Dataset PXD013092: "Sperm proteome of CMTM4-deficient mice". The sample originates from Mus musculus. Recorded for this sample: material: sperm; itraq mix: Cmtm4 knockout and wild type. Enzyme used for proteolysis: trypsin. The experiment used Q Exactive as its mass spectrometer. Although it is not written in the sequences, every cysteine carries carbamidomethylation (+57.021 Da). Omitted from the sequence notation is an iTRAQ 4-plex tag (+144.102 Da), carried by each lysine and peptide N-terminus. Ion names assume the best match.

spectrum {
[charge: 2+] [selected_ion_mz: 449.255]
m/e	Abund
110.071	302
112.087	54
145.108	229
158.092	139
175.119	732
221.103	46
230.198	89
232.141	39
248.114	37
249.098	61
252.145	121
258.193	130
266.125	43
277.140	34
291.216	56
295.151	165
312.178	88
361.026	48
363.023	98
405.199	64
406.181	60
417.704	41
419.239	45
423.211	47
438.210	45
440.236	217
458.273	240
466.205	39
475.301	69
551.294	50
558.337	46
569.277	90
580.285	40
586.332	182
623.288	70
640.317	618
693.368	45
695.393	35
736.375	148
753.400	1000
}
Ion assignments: 175.119 (y1 +R); 312.178 (y2 +H); 440.236 (y4 +GA); 640.317 (y6 +EA); 258.193 (b1 +L); 458.273 (b3 +EA); 586.332 (b5 +GA); 158.092 (y1-NH3); 295.151 (y2-NH3); 423.211 (y4-NH3); 623.288 (y6-NH3); 230.198 (a1); 558.337 (a5); 266.125 (int GAH); 110.071 (H immonium); 112.087 (R-NH3 immonium); 145.108 (cleaved tag)
Possible sequences:
- LEAGAHR (more likely than not)